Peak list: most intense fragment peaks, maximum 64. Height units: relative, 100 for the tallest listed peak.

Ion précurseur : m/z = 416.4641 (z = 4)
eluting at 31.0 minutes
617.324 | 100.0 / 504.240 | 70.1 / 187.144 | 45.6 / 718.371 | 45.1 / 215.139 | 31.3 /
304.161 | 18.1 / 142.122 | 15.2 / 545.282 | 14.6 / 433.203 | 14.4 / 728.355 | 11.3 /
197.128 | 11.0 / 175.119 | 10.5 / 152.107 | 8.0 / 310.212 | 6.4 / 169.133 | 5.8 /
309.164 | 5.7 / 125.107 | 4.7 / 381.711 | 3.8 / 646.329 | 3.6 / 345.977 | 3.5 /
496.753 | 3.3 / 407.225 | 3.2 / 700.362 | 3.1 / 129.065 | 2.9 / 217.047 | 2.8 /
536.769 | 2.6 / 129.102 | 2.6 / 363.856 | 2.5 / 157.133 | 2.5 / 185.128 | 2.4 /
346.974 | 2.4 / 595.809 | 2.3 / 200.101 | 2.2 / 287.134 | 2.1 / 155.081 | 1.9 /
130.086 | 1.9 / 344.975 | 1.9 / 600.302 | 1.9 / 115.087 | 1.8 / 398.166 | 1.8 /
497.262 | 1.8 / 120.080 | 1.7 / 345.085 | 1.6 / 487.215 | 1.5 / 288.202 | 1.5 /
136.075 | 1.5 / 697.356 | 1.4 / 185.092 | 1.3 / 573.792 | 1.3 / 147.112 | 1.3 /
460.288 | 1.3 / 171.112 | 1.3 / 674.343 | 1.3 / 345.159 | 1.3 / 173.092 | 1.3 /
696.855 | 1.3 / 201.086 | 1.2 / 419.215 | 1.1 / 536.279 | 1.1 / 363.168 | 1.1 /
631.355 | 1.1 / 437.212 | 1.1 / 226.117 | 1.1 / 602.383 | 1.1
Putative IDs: {"GAAATTTPTEHRFFR": 0.90}
Theoretical neutral mass: 1661.8274 Da | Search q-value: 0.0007 | Source protein: Serine/threonine-protein kinase WNK1 (Wnk1, P83741) | Position in protein: 65-79 | Taxon: Mus musculus | Neutral mass: 1661.827 Da | Stretches of unproven order: G1-A2, T9-E10, H11-F14
Annotation: y1 175.12, y5^2 381.71, y7^2 496.75, y8^2 545.28, y8^3 363.86, y9^2 595.81, y10^2 646.33, y11^2 696.86, b2 129.07, b3 200.10, y8-H2O^2 536.28, y8-NH3^2 536.77, Imm-F 120.08, y11^2 13C 697.36

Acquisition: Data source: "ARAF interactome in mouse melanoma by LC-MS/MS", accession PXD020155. The analysed material came from Mus musculus. Experimental condition: strain: NRAS-mutated mouse melanoma cells; material: cultured melanoma cells; medium: HAM F-12 with 10% fetal bovine serum; extract: anti-ARAF immunoprecipitation, on-bead tryptic digest. Digested with trypsin. Acquisition: HCD on Q Exactive HF-X.